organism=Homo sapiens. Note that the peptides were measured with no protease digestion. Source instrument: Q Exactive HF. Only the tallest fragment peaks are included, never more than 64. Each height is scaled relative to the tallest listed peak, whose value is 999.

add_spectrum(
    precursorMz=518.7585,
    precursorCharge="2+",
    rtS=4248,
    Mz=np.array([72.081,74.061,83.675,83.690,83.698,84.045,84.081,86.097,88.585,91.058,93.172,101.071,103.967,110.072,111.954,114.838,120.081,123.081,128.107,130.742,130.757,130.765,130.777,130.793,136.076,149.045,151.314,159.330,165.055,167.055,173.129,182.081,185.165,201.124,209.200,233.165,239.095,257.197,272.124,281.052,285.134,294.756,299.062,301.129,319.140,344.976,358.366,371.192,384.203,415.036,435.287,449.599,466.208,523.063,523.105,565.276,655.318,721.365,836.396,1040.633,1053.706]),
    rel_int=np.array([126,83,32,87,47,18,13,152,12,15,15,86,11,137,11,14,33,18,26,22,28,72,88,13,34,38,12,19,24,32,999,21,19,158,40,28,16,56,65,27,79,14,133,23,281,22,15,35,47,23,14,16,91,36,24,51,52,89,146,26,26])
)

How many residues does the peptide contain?
Length: 9 residues.

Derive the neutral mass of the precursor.
It comes to 1035.502 Da, via (m/z − 1.00728) × 2.

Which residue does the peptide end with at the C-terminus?
Tyrosine (Y)

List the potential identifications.
- TVDGVVFHY [99%]

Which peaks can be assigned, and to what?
[(182.081, "y1"), (319.140, "y2"), (466.208, "y3"), (565.276, "y4"), (721.365, "y6"), (836.396, "y7"), (201.124, "b2"), (301.129, "y2-H2O"), (74.061, "a1"), (173.129, "a2"), (272.124, "VDG internal"), (285.134, "FH internal"), (371.192, "VDGV internal"), (384.203, "VFH internal"), (72.081, "imm(V)"), (110.072, "imm(H)"), (120.081, "imm(F)"), (136.076, "imm(Y)")]